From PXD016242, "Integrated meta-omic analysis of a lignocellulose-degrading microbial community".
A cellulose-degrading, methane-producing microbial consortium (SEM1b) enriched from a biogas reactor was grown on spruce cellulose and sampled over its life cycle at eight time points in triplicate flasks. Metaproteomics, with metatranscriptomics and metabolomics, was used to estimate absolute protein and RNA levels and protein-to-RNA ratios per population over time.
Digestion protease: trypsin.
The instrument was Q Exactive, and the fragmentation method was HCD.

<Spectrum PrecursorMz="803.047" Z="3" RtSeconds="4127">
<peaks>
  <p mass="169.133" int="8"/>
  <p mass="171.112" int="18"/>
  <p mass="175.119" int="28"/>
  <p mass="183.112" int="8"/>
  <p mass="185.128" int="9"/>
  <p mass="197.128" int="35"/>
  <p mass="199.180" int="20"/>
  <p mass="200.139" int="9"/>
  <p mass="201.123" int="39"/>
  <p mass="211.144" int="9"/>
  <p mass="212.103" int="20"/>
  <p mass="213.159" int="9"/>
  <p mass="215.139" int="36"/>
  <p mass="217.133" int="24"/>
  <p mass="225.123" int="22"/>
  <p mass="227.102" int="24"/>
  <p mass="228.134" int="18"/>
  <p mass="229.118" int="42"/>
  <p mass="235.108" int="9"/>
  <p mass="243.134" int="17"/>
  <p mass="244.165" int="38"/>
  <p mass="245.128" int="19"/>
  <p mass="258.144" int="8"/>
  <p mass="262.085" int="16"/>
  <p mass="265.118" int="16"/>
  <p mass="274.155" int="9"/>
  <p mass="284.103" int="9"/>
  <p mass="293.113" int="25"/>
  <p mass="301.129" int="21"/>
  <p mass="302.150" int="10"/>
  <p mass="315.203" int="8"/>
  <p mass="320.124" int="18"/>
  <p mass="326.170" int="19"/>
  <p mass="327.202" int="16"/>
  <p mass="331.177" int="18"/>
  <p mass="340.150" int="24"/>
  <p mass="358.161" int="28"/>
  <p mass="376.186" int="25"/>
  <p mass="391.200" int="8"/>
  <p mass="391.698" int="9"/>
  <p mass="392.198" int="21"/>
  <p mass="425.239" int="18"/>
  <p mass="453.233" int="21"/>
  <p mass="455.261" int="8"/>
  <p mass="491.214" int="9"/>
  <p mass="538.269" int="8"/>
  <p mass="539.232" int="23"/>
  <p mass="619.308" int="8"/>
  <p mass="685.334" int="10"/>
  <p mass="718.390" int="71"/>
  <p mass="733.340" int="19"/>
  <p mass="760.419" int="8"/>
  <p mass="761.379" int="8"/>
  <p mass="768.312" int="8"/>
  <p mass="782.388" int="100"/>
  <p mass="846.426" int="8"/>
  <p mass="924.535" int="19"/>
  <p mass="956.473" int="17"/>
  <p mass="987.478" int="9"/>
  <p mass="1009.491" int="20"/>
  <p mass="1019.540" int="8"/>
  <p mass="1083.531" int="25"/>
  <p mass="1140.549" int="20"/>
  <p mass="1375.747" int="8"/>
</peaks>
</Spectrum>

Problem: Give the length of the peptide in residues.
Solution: It has 20 residues.

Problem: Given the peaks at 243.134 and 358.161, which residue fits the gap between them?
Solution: The gap equals 115.027 and corresponds to aspartate (D), which has a residue mass of 115.027.

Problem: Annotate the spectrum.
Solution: 244.165 = y2 | 391.200 = y3 | 538.269 = y4 | 685.334 = y5 | 782.388 = y6 | 391.698 = y6(2+) | 1083.531 = y9 | 1140.549 = y10 | 243.134 = b2 | 358.161 = b3 | 733.340 = b6 | 846.426 = b7 | 1009.491 = b8 | 327.202 = y3-CH4SO | 718.390 = y6-CH4SO | 1019.540 = y9-CH4SO | 225.123 = b2-H2O | 340.150 = b3-H2O | 453.233 = b4-H2O | 215.139 = a2 | 212.103 = int GPG | 302.150 = int PGF | 376.186 = int DLF | 392.198 = int FPF | 491.214 = int DLFD | 539.232 = int PFFM(+15.99)

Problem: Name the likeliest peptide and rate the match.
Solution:
- ELDLFDIYEEGPGFPFFM(+15.99)PK (firm)

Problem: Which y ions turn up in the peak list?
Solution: y2, y3, y4, y5, y6, y9 and y10.

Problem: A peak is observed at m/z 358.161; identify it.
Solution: The peak at m/z 358.161 is assigned to b3, which represents the first 3 residues (ELD), charge 1+.

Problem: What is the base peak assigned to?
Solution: Identity of m/z 782.388: y6 - the last 6 residues (PFFMPK), charge 1+.